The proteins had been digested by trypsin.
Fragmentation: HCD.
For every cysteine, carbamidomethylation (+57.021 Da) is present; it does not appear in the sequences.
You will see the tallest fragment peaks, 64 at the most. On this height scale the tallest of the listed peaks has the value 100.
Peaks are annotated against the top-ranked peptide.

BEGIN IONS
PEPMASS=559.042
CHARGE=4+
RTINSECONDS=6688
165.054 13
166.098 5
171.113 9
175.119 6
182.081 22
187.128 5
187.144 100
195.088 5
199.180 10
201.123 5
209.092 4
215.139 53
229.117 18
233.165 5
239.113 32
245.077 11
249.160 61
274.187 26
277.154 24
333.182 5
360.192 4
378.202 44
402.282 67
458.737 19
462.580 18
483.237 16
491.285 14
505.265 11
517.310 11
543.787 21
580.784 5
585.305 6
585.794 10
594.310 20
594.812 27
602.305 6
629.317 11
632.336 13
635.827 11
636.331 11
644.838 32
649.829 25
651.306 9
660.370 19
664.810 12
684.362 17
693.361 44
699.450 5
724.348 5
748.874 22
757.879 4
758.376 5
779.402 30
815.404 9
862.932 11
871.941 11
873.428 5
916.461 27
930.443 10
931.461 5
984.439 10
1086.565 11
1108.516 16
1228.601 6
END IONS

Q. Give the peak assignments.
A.
402.282 y3
517.310 y4
632.336 y5
779.402 y6
916.461 y7
458.737 y7 2+
1086.565 y9
543.787 y9 2+
594.310 y10 2+
644.838 y11 2+
693.361 y12 2+
462.580 y12 3+
757.879 y13 2+
815.404 y14 2+
871.941 y15 2+
215.139 b2
378.202 b3
491.285 b4
585.305 y10-H2O 2+
585.794 y10-NH3 2+
635.827 y11-H2O 2+
636.331 y11-NH3 2+
684.362 y12-H2O 2+
748.874 y13-H2O 2+
862.932 y15-H2O 2+
360.192 b3-H2O
187.144 a2
171.113 int. GL
201.123 int. LD-CO
229.117 int. LD
245.077 int. DE
249.160 int. LY-CO
277.154 int. LY
505.265 int. YILD
594.812 y10 2+ 13C
758.376 y13 2+ 13C

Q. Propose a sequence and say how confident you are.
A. TLYILDEPTTGLHFDDVRK
Chance of being right: 0.99

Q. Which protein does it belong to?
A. UvrABC system protein A (uvrA, A0A162GB96, Bdellovibrio bacteriovorus), residues 778 to 796 (shared; other genes: 1).

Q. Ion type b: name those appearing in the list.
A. b2, b3 and b4.

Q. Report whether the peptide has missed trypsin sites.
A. The enzyme failed to cut after R18, giving a count of 1.

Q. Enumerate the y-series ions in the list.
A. y3, y4, y5, y6, y7, y9, y10, y11, y12, y13, y14 and y15.